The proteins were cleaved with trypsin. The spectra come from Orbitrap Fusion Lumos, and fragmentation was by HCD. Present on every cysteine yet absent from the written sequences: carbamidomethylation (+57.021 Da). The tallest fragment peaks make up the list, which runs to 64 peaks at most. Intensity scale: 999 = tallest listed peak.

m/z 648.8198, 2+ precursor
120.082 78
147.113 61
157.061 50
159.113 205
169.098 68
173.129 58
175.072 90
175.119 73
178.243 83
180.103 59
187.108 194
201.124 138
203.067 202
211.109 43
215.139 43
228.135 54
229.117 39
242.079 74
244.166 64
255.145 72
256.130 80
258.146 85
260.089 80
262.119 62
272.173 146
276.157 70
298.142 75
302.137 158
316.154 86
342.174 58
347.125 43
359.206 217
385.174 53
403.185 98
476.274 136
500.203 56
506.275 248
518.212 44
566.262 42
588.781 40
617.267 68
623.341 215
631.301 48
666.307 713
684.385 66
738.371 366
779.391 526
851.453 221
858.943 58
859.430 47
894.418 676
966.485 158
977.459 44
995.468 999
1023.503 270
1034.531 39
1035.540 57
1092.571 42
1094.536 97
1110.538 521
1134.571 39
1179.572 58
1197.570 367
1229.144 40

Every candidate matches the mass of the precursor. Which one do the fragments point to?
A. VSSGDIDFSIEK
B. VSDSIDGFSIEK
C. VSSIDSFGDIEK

Select A (VSSGDIDFSIEK).

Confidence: very high
Peak identities:
m/z 120.082: imm F
m/z 147.113: y1
m/z 159.113: a2
m/z 169.098: b2-H2O
m/z 187.108: b2
m/z 242.079: internal-SGD-H2O
m/z 256.130: b3-H2O
m/z 258.146: y2-H2O
m/z 260.089: internal-SGD
m/z 276.157: y2
m/z 476.274: y4
m/z 623.341: y5
m/z 738.371: y6
m/z 851.453: y7
m/z 966.485: y8
m/z 1023.503: y9
m/z 1110.538: y10
m/z 1197.570: y11
Further peaks fit a co-eluting peptide: SDVTDICFSPR [z=2] - y1 175.119, b2 203.067, y2 272.173, b3 302.137, y3 359.206, b4 403.185, y4 506.275, b5 518.212, b6 631.301, y5 666.307, y6 779.391, y7 894.418, y8 995.468, y9 1094.536